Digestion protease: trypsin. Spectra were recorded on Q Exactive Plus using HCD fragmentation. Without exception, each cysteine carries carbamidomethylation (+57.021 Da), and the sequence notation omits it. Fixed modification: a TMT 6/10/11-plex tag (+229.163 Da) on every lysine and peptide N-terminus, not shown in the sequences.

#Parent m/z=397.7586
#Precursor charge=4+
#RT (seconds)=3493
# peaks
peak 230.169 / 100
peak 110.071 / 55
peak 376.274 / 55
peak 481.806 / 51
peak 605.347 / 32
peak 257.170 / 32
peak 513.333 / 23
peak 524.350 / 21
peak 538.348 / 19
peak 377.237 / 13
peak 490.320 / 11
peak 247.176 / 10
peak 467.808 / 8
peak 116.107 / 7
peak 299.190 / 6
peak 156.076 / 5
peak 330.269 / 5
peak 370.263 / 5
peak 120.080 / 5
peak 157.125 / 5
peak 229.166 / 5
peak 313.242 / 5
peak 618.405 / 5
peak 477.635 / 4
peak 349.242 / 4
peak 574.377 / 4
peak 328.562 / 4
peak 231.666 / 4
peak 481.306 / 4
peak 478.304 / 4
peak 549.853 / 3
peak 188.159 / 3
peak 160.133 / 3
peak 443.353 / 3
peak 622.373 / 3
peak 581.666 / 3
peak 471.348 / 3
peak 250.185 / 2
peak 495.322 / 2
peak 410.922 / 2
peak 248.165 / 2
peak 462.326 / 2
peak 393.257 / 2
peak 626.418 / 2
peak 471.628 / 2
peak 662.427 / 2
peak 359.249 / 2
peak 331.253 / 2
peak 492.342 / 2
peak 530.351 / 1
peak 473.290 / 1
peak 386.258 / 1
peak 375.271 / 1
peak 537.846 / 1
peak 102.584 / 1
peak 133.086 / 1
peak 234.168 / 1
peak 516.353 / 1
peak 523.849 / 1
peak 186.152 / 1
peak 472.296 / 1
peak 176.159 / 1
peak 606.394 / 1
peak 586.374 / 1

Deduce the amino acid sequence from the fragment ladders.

The precursor sits at m/z 397.7586 with charge 4+, so the neutral mass is 1587.005 Da.

In the y series, reading runs from the C-terminus and begins at water plus a proton (19.018):
y1 376.274: +357.256 = K(+229.16)
y2 513.333: +137.059 = H
y3 626.418: +113.085 = L/I
The whole peptide (MH+) lies 961.59 above the last y ion, matching a gap, not read here

b ions: N-terminus first, starting mass one proton (1.007):
b1 377.237: +376.230 = F with the terminal +229.16
b2 490.320: +113.083 = L/I
b3 605.347: +115.027 = D

Between the cleavages of b 605.347 and y 626.418, by the precursor mass: 357.25 = K(+229.16)

The match is the peptide FIDKLHK. Its calculated mass is 1587.012 Da. The mass differences alone cannot distinguish L from I.

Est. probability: 99%
Ions assigned: 110.071 imm H; 120.080 imm F; 230.169 tag ion; 257.170 y(2)^2; 328.562 y(4)^3; 349.242 a(1); 359.249 y(1)-NH3; 376.274 y(1); 377.237 b(1); 393.257 prec-H2O^4; 443.353 int KL-CO; 462.326 a(2); 471.348 int KL; 473.290 b(4)-NH3^2; 481.806 b(4)^2; 490.320 b(2); 492.342 y(4)^2; 495.322 y(2)-H2O; 513.333 y(2); 538.348 b(5)^2; 549.853 y(5)^2; 586.374 int IDK; 605.347 b(3); 606.394 y(6)^2; 626.418 y(3)